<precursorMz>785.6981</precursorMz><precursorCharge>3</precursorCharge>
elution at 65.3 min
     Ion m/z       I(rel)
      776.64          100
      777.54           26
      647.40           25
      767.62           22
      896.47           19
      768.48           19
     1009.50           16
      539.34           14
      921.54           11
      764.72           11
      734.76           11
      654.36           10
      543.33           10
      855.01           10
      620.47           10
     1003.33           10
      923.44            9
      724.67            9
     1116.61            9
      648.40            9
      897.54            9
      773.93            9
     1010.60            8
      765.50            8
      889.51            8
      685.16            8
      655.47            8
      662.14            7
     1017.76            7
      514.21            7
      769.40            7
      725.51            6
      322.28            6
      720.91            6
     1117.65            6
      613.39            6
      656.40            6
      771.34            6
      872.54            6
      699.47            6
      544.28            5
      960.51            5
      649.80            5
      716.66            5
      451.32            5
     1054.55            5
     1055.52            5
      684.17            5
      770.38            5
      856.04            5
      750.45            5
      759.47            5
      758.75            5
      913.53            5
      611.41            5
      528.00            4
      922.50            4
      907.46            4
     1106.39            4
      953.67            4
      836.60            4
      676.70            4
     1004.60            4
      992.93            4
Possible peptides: {"SPVMVVADGM[Oxidation]IGQM[Oxidation]MEPVEFR": 0.70, "SPVMVVADGM[Oxidation]IGQMM[Oxidation]EPVEFR": 0.25}
Observed mass: 2354.072 Da
Interpreted peaks for the first candidate: y2 (322.28), y3 (451.32), b5 (514.21), b6 (613.39), y10++ (620.47), y5 (647.40), y5 M+1 (648.40), y12++ (750.45), y6 (776.64), y6 M+1 (777.54), y14++ (836.60), b16++ (855.01), y7-H2O (889.51), y7 (907.46), y16++ (921.54), b10 (1003.33), y8 (1054.55), b11 (1116.61), b11 M+1 (1117.65)

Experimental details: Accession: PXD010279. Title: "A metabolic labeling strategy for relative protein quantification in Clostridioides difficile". Source organism: Clostridioides difficile 630. Experimental condition: strain: 630Δerm; material: cells; extract: cytosolic protein fraction; medium: brain heart infusion (BHI) complex medium; time: late exponential phase; internal standard: 15N-labelled cells grown on 15N-CDCM. Proteolysis was carried out with trypsin. Fragment spectra were generated by CID and measured on LTQ Orbitrap Velos. Fragment masses are of low resolution, good to about 0.5 m/z.